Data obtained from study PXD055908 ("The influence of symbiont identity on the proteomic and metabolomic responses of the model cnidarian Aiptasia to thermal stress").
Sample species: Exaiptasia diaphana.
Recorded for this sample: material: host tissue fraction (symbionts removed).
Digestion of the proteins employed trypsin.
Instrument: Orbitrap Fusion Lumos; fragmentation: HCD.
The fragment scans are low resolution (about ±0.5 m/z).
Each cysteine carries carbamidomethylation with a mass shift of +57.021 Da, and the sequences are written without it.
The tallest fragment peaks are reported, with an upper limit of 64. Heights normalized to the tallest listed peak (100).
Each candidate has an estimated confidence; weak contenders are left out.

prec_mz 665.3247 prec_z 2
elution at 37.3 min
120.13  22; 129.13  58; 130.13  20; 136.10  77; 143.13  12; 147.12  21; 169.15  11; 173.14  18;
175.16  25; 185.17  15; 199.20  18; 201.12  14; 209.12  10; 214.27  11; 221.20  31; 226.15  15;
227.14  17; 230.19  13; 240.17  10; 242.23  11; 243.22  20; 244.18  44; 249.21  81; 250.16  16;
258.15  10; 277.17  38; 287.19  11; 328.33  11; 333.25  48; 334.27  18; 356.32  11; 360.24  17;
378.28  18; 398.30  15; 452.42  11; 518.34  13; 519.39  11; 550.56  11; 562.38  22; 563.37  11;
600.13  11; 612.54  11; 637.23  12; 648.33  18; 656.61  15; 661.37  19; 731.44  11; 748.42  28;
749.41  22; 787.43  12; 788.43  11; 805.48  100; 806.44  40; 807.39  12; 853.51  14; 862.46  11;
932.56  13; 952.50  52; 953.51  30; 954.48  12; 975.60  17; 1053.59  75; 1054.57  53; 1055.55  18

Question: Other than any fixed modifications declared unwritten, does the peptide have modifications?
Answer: Negative.

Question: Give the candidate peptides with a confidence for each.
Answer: LYTFGSVNDGTR, 99%

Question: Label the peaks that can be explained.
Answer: y1 = 175.16, y3 = 333.25, y5 = 562.38, y6 = 661.37, y7 = 748.42, y8 = 805.48, y9 = 952.50, y10 = 1053.59, b2 = 277.17, b3 = 378.28, y7-17 = 731.44, y8-18 = 787.43, b3-18 = 360.24, a2 = 249.21, precursor-18^2 = 656.61, imm. F = 120.13, imm. Y = 136.10, y5 13C = 563.37, y8 13C = 806.44, y9 13C = 953.51

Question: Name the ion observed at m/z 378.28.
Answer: m/z 378.28: b3, the first 3 residues (LYT), charge 1+.

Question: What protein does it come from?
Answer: Peptidase M12B domain-containing protein (A0A913XFU9), residues 618 to 629.

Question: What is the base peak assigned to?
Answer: m/z 805.48: y8, the last 8 residues (GSVNDGTR), charge 1+.

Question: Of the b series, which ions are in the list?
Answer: b2 and b3.